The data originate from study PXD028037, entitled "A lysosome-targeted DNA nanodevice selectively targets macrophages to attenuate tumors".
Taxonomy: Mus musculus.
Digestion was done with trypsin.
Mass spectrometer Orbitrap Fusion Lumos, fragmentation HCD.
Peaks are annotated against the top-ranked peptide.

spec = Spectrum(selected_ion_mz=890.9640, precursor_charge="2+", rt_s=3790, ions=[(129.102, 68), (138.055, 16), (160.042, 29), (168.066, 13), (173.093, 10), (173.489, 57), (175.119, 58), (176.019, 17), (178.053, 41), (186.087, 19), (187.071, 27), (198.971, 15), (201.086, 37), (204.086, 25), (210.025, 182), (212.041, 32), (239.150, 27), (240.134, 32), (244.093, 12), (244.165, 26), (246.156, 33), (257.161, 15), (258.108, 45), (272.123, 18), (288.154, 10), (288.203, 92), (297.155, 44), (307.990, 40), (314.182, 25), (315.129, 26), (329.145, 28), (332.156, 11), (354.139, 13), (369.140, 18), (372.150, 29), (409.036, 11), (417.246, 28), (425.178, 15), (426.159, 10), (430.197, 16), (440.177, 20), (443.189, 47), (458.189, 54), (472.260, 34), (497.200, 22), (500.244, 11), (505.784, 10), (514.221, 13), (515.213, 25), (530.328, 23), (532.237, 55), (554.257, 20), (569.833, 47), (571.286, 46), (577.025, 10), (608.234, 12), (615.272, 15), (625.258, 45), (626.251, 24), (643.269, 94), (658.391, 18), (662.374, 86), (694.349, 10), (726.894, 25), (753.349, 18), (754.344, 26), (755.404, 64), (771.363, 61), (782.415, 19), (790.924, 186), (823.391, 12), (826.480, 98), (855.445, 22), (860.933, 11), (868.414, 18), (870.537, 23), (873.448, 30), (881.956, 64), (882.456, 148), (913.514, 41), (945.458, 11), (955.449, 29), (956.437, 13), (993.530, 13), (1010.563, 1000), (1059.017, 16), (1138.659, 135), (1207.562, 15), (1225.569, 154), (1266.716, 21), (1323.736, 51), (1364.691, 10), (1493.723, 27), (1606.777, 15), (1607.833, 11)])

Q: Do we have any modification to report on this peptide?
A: Modifications to report: none.

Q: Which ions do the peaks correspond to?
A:
175.12  y1
288.20  y2
417.25  y3
530.33  y4
658.39  y5
826.48  y7
913.51  y8
1010.56  y9
505.78  y9(2+)
1138.66  y10
569.83  y10(2+)
1266.72  y11
1323.74  y12
662.37  y12(2+)
726.89  y13(2+)
755.40  y14(2+)
790.92  y15(2+)
855.45  y16(2+)
201.09  b2
272.12  b3
329.15  b4
458.19  b5
515.21  b6
643.27  b7
771.36  b8
868.41  b9
955.45  b10
1364.69  b14
1493.72  b15
993.53  y9-NH3
782.42  y15-NH3(2+)
440.18  b5-H2O
497.20  b6-H2O
625.26  b7-H2O
753.35  b8-H2O
754.34  b8-NH3
173.09  a2
615.27  a7
881.96  prec-H2O(2+)
882.46  prec-NH3(2+)
186.09  int. GQ
187.07  int. GE
244.09  int. GEG
257.16  int. QK
258.11  int. EAG
297.16  int. PAQ
314.18  int. GQK
315.13  int. EGQ
372.15  int. GEGQ

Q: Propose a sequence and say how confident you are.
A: AEAGEGQKPSPAQLELR (99%)

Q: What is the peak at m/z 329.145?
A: m/z 329.145 represents b4, namely the first 4 residues (AEAG), charge 1+.

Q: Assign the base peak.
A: You are looking at y9 at m/z 1010.563, which corresponds to the last 9 residues (PSPAQLELR), charge 1+.

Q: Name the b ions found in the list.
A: b2, b3, b4, b5, b6, b7, b8, b9, b10, b14 and b15.

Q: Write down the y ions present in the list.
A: y1, y2, y3, y4, y5, y7, y8, y9, y10, y11, y12, y13, y14, y15 and y16.